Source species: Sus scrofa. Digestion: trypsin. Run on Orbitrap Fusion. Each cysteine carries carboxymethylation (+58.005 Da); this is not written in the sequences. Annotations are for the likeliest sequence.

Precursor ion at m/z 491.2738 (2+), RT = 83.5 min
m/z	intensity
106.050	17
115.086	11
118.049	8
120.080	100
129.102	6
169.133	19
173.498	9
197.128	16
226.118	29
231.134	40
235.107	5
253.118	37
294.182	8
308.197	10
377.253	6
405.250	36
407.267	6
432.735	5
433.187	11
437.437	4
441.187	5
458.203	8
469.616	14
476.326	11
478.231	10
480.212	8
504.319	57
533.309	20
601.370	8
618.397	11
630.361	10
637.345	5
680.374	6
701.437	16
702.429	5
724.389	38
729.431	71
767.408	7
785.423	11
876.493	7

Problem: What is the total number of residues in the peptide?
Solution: Peptide length = 9 residues.

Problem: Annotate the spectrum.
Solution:
106.05,y(1) +S
253.12,y(2) +F
478.23,y(4) +PQ
785.42,y(7) +PPL
197.13,b(2) +VP
294.18,b(3) +P
504.32,b(5) +PL
601.37,b(6) +P
729.43,b(7) +Q
876.49,b(8) +F
235.11,y(2)-H2O
767.41,y(7)-H2O
169.13,a(2)
476.33,a(5)
701.44,a(7)
226.12,internal PQ
308.20,internal PPL
405.25,internal PPPL
533.31,internal PPLPQ
630.36,internal PPPLPQ
680.37,internal PPLPQF
120.08,imm F

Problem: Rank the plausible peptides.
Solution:
#1 VPPPLPQFS	near certain

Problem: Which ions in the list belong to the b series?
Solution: b2, b3, b5, b6, b7 and b8.

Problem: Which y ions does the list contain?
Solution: y1, y2, y4 and y7.

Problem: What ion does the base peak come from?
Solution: m/z 120.080: imm F, the immonium ion of phenylalanine.